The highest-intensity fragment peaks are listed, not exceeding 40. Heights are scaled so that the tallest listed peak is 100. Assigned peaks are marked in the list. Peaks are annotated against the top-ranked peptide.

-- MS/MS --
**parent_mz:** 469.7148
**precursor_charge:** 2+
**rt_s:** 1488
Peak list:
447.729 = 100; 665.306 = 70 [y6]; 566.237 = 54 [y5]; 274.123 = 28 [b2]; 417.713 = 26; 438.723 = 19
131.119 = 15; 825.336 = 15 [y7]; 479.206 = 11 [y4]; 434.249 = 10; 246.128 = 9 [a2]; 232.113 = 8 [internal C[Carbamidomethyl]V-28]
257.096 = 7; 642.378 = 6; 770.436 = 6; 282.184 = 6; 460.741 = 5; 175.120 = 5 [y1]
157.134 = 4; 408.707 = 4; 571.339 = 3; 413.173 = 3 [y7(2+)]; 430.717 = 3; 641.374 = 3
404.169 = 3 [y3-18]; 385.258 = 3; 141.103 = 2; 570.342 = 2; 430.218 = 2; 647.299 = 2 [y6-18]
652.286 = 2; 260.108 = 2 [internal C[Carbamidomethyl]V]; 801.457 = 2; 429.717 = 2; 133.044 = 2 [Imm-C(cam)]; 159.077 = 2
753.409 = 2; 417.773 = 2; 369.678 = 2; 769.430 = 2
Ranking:
1. LC[Carbamidomethyl]VSGSC[Carbamidomethyl]R (prob. 0.99)
Theoretical neutral mass: 937.4110 Da
Error: +4.3 ppm
Intensity explained: 47%
Cleavages seen: 5 of 7
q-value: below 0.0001
Measured neutral mass: 937.415 Da
Residues whose order the peaks leave open: G5-C7
Likely interfering peptide: APQAGQPLR (2+, m/z 469.27): y3 385.258, y5 570.342, y6 641.374, y7 769.430

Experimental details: Digestion enzyme: trypsin. Acquired on Orbitrap Fusion Lumos with HCD.